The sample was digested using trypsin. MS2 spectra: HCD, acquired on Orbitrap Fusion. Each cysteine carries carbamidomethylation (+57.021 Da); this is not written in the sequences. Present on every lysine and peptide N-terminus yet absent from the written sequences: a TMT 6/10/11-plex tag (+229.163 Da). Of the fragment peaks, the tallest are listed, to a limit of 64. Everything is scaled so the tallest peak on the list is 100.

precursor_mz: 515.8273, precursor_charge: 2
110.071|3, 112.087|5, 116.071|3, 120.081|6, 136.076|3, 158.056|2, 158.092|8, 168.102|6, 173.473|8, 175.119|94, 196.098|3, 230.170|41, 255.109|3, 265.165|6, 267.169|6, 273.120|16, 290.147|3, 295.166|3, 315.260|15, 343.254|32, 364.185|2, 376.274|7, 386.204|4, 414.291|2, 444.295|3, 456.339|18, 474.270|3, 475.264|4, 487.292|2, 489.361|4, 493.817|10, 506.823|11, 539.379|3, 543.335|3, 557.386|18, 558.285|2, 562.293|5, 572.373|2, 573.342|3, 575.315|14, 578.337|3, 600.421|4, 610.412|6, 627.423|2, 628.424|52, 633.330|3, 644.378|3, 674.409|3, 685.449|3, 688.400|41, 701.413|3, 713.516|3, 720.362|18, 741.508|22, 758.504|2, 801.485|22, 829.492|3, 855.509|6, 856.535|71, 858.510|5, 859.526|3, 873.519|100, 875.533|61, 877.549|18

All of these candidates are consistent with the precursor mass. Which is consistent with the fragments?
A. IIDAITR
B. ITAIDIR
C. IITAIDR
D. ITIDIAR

C, i.e. IITAIDR. b and y ions with a match: 6 for A, 6 for B, 11 for C and 7 for D.

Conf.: secure
Explained peaks: 175.12 (y1), 290.15 (y2), 474.27 (y4), 575.32 (y5), 688.40 (y6), 343.25 (b1), 456.34 (b2), 557.39 (b3), 628.42 (b4), 741.51 (b5), 856.54 (b6), 158.09 (y1-NH3), 273.12 (y2-NH3), 386.20 (y3-NH3), 558.29 (y5-NH3), 539.38 (b3-H2O), 610.41 (b4-H2O), 315.26 (a1), 713.52 (a5), 506.82 (parent-H2O^2+), 112.09 (R-NH3 immonium), 230.17 (whole tag)